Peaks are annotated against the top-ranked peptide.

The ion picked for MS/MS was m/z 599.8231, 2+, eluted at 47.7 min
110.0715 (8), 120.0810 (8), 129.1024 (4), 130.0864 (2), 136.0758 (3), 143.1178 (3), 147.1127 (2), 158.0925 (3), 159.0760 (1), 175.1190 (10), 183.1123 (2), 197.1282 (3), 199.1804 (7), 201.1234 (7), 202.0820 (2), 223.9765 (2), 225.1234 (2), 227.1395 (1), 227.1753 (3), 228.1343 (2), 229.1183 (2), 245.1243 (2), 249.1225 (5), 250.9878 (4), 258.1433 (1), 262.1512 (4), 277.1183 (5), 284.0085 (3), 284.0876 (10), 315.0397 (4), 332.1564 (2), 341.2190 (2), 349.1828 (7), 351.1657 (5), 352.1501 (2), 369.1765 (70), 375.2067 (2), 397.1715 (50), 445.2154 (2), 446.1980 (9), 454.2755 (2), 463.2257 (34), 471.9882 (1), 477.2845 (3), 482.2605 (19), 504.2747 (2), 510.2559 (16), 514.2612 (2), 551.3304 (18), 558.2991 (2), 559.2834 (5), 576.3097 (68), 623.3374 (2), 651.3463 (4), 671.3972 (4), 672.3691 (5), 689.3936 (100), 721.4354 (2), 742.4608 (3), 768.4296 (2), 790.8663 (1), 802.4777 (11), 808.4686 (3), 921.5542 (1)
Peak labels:
mz,ion
175.12,y_1 +R
262.15,y_2 +S
349.18,y_3 +S
463.23,y_4 +N
576.31,y_5 +I
689.39,y_6 +I
802.48,y_7 +I
284.09,b_3 +[-17.0265]-QGD
397.17,b_4 +L
510.26,b_5 +I
623.34,b_6 +I
158.09,y_1-NH3
245.12,y_2-NH3
332.16,y_3-NH3
445.22,y_4-H2O
446.20,y_4-NH3
558.30,y_5-H2O
559.28,y_5-NH3
672.37,y_6-NH3
369.18,a_4
482.26,a_5
199.18,internal-LI-CO
201.12,internal-DL-CO
202.08,internal-NS
227.18,internal-LI
228.13,internal-IN
229.12,internal-DL
341.22,internal-IIN
Call: [-17.0265]-QGDLIIINSSR 99%
Formula: C51H87N15O18
Backbone bonds with an ion: 8 of 10
Source protein: Probable imidazolonepropionase (AMDHD1, Q96NU7)
Location: 388-398

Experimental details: Sampled organism(s): Homo sapiens. The proteins underwent trypsin digestion. Note that fragmentation was by HCD.